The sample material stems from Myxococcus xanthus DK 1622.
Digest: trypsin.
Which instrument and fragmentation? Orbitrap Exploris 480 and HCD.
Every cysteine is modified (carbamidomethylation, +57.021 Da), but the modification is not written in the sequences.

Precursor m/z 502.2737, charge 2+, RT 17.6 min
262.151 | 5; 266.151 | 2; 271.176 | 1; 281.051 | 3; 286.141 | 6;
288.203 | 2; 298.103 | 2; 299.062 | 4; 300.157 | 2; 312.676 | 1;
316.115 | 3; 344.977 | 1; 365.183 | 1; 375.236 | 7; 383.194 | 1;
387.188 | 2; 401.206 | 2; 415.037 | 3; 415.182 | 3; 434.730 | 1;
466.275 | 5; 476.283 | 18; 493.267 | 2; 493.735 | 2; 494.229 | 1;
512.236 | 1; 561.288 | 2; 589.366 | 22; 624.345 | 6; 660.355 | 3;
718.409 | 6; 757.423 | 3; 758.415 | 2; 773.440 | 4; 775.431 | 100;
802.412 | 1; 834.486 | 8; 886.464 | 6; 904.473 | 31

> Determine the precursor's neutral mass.
Subtract 1.00728 from the m/z and multiply the result by 2: 1002.533 Da.

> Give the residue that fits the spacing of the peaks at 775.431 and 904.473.
A difference of 129.042 is observed; it matches glutamate (E), residue mass 129.043.

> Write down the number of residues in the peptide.
It contains 9 residues.

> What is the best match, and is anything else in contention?
VEGELTLSR (secure)

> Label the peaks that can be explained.
262.151 [y2]; 286.141 [b3]; 298.103 [int EGE-H2O]; 300.157 [int GEL]; 316.115 [int EGE]; 375.236 [y3]; 387.188 [a4]; 401.206 [int GELT]; 415.182 [b4]; 476.283 [y4]; 493.267 [precursor-H2O²⁺]; 589.366 [y5]; 718.409 [y6]; 757.423 [y7-H2O]; 775.431 [y7]; 886.464 [y8-H2O]; 904.473 [y8]

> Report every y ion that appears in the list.
y2, y3, y4, y5, y6, y7 and y8.

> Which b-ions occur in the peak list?
b3 and b4.